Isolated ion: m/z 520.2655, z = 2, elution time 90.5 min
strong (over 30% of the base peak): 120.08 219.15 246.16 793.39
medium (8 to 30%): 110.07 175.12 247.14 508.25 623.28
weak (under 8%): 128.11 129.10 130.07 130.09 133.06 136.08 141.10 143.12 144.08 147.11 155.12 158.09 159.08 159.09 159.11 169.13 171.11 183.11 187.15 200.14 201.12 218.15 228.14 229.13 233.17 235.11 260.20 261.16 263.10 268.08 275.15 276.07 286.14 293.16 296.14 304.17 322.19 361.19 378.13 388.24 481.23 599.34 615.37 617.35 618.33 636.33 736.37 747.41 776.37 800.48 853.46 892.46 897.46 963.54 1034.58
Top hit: FVGLDFDAR
Assignment confidence: confident
Mods: none; Error: +2.9 ppm; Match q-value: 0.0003; Observed mass: 1038.516 Da; Order not shown by the fragments: none
Fragment annotation: 120.08 F immonium, 793.39 y7, 219.15 a2, 246.16 y2, 508.25 y4, 623.28 y5, 175.12 y1, 247.14 b2, 892.46 y8, 304.17 b3, 143.12 GL-CO internal, 736.37 y6, 286.14 GLD internal, 158.09 y1-NH3, 171.11 GL internal, 361.19 y3, 776.37 b7-H2O, 229.13 y2-NH3, 378.13 DFD internal, 235.11 DF-CO internal, 263.10 DF internal

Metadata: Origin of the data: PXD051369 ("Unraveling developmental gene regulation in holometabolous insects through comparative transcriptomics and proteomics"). Source species: Bombyx mori. The sample: material: whole animal; time: egg, freshly laid (white); stage: egg. Cleaved with trypsin. These are HCD spectra acquired on Orbitrap Exploris 480.